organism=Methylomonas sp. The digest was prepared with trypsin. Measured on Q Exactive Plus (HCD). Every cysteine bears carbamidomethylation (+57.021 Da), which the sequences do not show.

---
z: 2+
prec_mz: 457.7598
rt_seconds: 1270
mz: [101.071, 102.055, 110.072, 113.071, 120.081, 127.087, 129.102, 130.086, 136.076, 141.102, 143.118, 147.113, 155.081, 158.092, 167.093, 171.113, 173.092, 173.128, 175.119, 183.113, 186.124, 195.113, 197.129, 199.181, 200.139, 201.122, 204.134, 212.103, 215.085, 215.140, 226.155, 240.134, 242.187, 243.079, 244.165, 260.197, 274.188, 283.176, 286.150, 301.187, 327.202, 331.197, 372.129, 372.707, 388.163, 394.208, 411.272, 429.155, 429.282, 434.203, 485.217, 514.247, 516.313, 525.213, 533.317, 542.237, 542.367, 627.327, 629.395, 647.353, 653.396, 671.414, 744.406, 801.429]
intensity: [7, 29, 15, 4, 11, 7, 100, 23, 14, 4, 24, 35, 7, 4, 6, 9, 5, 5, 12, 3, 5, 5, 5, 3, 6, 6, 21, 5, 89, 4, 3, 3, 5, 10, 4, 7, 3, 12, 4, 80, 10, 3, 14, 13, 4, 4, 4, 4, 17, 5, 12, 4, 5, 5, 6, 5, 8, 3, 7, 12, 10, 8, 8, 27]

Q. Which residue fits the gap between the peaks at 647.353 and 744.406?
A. For a gap of 97.053, the match is proline (P), with residue mass 97.053.

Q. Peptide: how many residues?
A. The peptide is 8 residues long.

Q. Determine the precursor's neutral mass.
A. (m/z − 1.00728) × 2 = 913.505 Da.

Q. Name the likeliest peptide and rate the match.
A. IGPNCLIK, 99%

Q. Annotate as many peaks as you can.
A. 147.113: y1, 260.197: y2, 533.317: y4, 647.353: y5, 744.406: y6, 372.707: y6++, 801.429: y7, 171.113: b2, 542.237: b5, 129.102: y1-H2O, 130.086: y1-NH3, 242.187: y2-H2O, 525.213: b5-NH3, 143.118: a2, 514.247: a5, 388.163: int. NCL, 429.155: int. GPNC, 485.217: int. PNCL

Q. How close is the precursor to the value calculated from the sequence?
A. Expected m/z 457.7600; deviation -0.5 ppm.

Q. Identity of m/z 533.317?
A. What appears at m/z 533.317 is y4, namely the last 4 residues (CLIK), charge 1+.